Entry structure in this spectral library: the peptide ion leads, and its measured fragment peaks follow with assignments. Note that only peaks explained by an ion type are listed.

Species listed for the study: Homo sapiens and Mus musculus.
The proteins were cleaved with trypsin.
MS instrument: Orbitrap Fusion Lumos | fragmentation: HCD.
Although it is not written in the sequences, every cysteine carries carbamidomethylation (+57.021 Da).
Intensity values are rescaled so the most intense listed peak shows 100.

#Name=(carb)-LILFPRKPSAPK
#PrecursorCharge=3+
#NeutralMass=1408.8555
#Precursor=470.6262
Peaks
mz: 147.113, int: 4 = y1
mz: 157.097, int: 12 = b1
mz: 199.181, int: 27 = IL-CO internal
mz: 226.155, int: 5 = y2-H2O
mz: 227.176, int: 11 = IL internal
mz: 233.165, int: 9 = LF-CO internal
mz: 244.166, int: 24 = y2
mz: 261.160, int: 2 = LF internal
mz: 270.182, int: 9 = b2
mz: 315.203, int: 3 = y3
mz: 380.901, int: 2 = y10³⁺
mz: 440.772, int: 26 = y8²⁺
mz: 499.287, int: 3 = y5
mz: 505.301, int: 2 = y9-H2O²⁺
mz: 514.306, int: 36 = y9²⁺
mz: 561.843, int: 5 = y10-H2O²⁺
mz: 570.848, int: 100 = y10²⁺
mz: 618.385, int: 3 = y11-H2O²⁺
mz: 627.390, int: 57 = b5
mz: 637.378, int: 5 = PRKPSA internal
mz: 880.535, int: 17 = y8
mz: 1027.604, int: 4 = y9
Estimated probability: 85%

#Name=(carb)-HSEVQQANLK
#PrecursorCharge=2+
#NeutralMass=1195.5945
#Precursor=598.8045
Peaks
mz: 147.113, int: 27 = y1
mz: 153.077, int: 27 = a1
mz: 181.072, int: 29 = b1
mz: 260.197, int: 13 = y2
mz: 374.240, int: 14 = y3
mz: 397.147, int: 9 = b3
mz: 445.277, int: 16 = y4
mz: 496.214, int: 10 = b4
mz: 573.335, int: 18 = y5
mz: 589.799, int: 9 = precursor-H2O²⁺
mz: 590.291, int: 62 = precursor-NH3²⁺
mz: 607.247, int: 10 = b5-NH3
mz: 684.368, int: 13 = y6-NH3
mz: 701.393, int: 34 = y6
mz: 735.305, int: 9 = b6-NH3
mz: 800.462, int: 41 = y7
mz: 806.342, int: 10 = b7-NH3
mz: 929.503, int: 31 = y8
mz: 937.419, int: 10 = b8
mz: 1016.535, int: 100 = y9
Estimated probability: 90%

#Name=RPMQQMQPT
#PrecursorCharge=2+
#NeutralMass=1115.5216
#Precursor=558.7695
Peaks
mz: 199.108, int: 4 = y2-H2O
mz: 217.118, int: 77 = y2
mz: 254.162, int: 5 = b2
mz: 260.107, int: 3 = MQ internal
mz: 312.650, int: 1 = b5-NH3²⁺
mz: 321.163, int: 6 = b5²⁺
mz: 327.167, int: 4 = y3-H2O
mz: 385.202, int: 2 = b3
mz: 386.684, int: 3 = b6²⁺
mz: 388.165, int: 2 = MQQ internal
mz: 442.200, int: 2 = b7-NH3²⁺
mz: 450.713, int: 3 = b7²⁺
mz: 513.260, int: 7 = b4
mz: 613.324, int: 2 = a5
mz: 641.319, int: 23 = b5
mz: 744.364, int: 9 = a6
mz: 755.333, int: 1 = b6-NH3
mz: 772.359, int: 25 = b6
mz: 872.422, int: 32 = a7
mz: 882.409, int: 2 = b7-H2O
mz: 883.391, int: 4 = b7-NH3
mz: 900.417, int: 100 = b7
Estimated probability: 99%